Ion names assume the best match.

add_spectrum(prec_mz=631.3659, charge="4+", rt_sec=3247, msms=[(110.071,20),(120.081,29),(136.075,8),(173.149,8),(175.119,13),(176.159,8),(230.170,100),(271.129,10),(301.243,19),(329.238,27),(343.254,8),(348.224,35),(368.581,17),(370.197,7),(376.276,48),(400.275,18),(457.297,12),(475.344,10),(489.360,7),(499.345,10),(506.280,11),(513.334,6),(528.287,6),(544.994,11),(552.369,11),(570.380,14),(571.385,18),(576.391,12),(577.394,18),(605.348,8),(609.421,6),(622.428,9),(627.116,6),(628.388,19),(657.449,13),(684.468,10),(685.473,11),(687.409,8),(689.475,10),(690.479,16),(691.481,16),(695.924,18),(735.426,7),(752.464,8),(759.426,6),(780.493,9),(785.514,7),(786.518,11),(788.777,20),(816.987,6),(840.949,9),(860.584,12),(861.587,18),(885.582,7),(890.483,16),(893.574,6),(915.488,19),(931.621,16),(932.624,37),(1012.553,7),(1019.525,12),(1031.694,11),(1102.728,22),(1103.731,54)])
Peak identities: y1 376.276 | y2 475.344 | y5 1103.731 | y5²⁺ 552.369 | y5³⁺ 368.581 | y8²⁺ 695.924 | y9²⁺ 752.464 | y10²⁺ 816.987 | y10³⁺ 544.994 | y13²⁺ 1012.553 | b1 343.254 | b2 400.275 | b3 499.345 | b4 628.388 | b6 890.483 | b7 1019.525 | y8-NH3²⁺ 687.409 | prec-NH3⁴⁺ 627.116 | immonium F 120.081 | cleaved tag 230.170
Assignment: [TMT6plex]-LGVEFDEITADDRK[TMT6plex]VK[TMT6plex]
Estimated probability: 99%
Bond coverage: 10 of 15
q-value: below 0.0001
Protein match: Fatty acid-binding protein, adipocyte (Fabp4, P04117)
Protein's organism: Mus musculus
Further peaks fit a co-eluting peptide: [TMT6plex]-VAGILTVK[TMT6plex] (2+), giving b3 457.297 | b4 570.380 | y3 576.391 | y4 689.475

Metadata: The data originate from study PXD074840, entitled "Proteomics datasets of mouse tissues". Source organism: Mus musculus. Tissue lysis in RIPA, acetone precipitation, trypsin digestion, TMT11plex labelling, ZIC-HILIC glycopeptide enrichment; Vanquish Neo nanoLC, Orbitrap Exploris 240, DDA stepped HCD. Conditions of this sample: strain: C57BL/6N; sex: male and female mixed in TMT set. Digestion was done with trypsin. MS instrument: Orbitrap Exploris 240 | fragmentation: HCD.